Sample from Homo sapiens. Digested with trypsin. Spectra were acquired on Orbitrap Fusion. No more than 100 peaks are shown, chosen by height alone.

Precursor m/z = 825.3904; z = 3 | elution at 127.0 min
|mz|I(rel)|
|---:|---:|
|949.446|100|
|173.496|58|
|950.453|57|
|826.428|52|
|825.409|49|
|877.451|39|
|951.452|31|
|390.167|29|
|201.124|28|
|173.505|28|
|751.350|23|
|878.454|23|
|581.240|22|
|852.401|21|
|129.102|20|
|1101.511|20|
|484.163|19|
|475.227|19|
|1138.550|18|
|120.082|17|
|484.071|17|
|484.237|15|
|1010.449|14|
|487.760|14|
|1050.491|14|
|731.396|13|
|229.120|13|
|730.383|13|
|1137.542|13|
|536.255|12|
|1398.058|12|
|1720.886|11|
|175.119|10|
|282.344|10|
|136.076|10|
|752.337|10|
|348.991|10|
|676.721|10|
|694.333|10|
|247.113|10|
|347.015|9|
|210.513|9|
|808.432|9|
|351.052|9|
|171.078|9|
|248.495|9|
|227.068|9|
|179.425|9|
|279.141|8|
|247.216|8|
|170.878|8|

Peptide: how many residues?
The peptide has 22 residues.

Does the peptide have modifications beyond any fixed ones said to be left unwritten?
Yes, the peptide carries carboxymethylation on C21.

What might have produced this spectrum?
DILKEMFPYEASTPTGISASC[Carboxymethyl]R
Match probability: 99%
Also possible: none

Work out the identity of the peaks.
120.08 (F immonium) | 136.08 (Y immonium) | 175.12 (y1) | 201.12 (a2) | 229.12 (b2) | 390.17 (int PYE) | 475.23 (y9^2) | 487.76 (b8^2) | 536.26 (int KEMF) | 581.24 (y5) | 694.33 (y6) | 730.38 (b6) | 751.35 (y7) | 852.40 (y8) | 877.45 (b7) | 878.45 (b7 M+1) | 949.45 (y9) | 950.45 (y9 M+1) | 951.45 (y9 M+2) | 1050.49 (y10) | 1137.54 (y11)

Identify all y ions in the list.
y1, y5, y6, y7, y8, y9, y10 and y11.